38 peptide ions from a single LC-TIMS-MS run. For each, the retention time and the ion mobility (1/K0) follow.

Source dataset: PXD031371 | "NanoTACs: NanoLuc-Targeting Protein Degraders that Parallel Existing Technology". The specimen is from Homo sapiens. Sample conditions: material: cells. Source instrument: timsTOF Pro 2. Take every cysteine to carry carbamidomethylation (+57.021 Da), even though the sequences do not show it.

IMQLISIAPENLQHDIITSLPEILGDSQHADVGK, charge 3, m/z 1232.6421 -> 1/K0 1.380, RT 112.9 min
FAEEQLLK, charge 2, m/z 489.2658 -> 1/K0 0.814, RT 60.2 min
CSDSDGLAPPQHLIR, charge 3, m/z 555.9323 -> 1/K0 0.827, RT 58.1 min
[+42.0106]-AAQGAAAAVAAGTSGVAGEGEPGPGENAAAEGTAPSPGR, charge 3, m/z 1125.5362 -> 1/K0 1.194, RT 87.9 min
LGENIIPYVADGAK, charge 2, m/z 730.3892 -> 1/K0 0.982, RT 86.1 min
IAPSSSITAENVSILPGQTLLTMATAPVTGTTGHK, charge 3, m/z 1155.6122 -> 1/K0 1.141, RT 106.8 min
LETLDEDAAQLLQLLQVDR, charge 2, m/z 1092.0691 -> 1/K0 1.194, RT 116.8 min
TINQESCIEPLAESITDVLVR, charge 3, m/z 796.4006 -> 1/K0 1.041, RT 109.3 min
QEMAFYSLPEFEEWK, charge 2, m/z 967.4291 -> 1/K0 1.105, RT 105.5 min
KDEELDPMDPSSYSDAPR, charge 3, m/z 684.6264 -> 1/K0 0.891, RT 71.0 min
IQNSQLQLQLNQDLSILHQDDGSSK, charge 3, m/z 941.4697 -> 1/K0 1.012, RT 95.1 min
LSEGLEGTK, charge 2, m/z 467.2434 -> 1/K0 0.800, RT 36.6 min
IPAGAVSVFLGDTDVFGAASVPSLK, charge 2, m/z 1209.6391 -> 1/K0 1.270, RT 110.8 min
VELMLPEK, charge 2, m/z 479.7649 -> 1/K0 0.797, RT 65.0 min
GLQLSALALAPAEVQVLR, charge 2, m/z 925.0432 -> 1/K0 1.142, RT 105.8 min
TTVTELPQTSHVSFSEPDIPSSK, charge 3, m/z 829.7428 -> 1/K0 0.928, RT 79.3 min
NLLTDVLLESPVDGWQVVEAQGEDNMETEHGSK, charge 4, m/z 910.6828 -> 1/K0 1.048, RT 112.1 min
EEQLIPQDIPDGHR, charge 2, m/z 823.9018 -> 1/K0 1.021, RT 64.7 min
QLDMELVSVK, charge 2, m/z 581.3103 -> 1/K0 0.907, RT 76.4 min
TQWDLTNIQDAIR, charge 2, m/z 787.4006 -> 1/K0 1.045, RT 94.1 min
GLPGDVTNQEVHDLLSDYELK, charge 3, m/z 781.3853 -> 1/K0 0.940, RT 100.2 min
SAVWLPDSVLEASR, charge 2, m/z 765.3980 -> 1/K0 1.003, RT 95.2 min
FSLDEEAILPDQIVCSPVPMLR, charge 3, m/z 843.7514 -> 1/K0 0.966, RT 110.4 min
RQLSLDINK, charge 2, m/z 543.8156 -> 1/K0 0.860, RT 44.3 min
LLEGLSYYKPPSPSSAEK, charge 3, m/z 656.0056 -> 1/K0 0.828, RT 74.7 min
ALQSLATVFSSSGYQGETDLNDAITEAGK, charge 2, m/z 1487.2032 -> 1/K0 1.406, RT 104.7 min
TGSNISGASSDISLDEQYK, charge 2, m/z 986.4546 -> 1/K0 1.110, RT 66.2 min
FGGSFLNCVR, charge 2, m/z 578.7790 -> 1/K0 0.869, RT 72.4 min
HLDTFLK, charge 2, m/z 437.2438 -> 1/K0 0.835, RT 45.3 min
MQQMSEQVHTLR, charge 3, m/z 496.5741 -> 1/K0 0.801, RT 43.3 min
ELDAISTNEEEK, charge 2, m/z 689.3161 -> 1/K0 0.945, RT 47.2 min
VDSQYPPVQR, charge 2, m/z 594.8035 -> 1/K0 0.862, RT 41.1 min
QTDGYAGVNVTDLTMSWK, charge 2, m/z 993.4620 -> 1/K0 1.140, RT 96.9 min
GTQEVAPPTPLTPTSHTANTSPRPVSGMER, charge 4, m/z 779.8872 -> 1/K0 0.943, RT 61.3 min
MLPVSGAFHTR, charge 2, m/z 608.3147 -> 1/K0 0.945, RT 54.4 min
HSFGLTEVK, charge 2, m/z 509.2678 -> 1/K0 0.845, RT 43.8 min
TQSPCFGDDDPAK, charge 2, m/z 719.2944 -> 1/K0 0.954, RT 45.9 min
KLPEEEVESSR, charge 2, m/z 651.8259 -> 1/K0 0.928, RT 38.0 min